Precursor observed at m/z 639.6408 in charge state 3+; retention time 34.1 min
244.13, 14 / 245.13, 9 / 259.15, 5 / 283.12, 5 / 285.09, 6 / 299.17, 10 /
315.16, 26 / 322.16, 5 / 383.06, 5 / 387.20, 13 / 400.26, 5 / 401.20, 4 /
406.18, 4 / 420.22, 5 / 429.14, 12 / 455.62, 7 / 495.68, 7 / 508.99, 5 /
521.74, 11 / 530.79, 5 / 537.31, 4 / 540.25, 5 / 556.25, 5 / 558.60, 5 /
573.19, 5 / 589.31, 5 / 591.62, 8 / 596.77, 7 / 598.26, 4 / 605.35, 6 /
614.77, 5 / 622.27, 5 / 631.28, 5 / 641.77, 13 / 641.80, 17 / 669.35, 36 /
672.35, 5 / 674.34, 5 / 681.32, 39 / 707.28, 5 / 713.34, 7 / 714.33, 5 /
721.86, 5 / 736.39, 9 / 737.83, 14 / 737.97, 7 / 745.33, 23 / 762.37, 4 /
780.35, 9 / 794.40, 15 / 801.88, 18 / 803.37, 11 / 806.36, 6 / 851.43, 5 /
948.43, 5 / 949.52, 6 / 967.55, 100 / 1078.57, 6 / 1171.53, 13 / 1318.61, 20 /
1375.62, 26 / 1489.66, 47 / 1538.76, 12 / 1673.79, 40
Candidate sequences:
- SGVAINGFEGGQMPLHM(+15.99)R [secure]
Calculated monoisotopic mass: 1915.9033 Da
Precursor mass error: -1.4 ppm
Cleavages seen: 10 of 17
Organism: Caulobacter vibrioides
Interpreted peaks: 322.16 is y(2), 669.35 is y(5), 521.74 is y(9) 2+, 1171.53 is y(10), 1318.61 is y(11), 1375.62 is y(12), 1489.66 is y(13), 745.33 is y(13) 2+, 801.88 is y(14) 2+, 1673.79 is y(15), 558.60 is y(15) 3+, 591.62 is y(16) 3+, 244.13 is b(3), 315.16 is b(4), 605.35 is y(5)-CH4SO, 736.39 is y(6)-CH4SO, 713.34 is y(13)-CH4SO 2+, 1538.76 is y(14)-CH4SO, 299.17 is internal AIN

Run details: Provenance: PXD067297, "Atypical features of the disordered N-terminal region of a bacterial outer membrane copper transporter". The sample originates from Caulobacter vibrioides NA1000. Experimental condition: strain: NA1000; medium: PYE. The protease here was trypsin. Acquired on timsTOF Pro.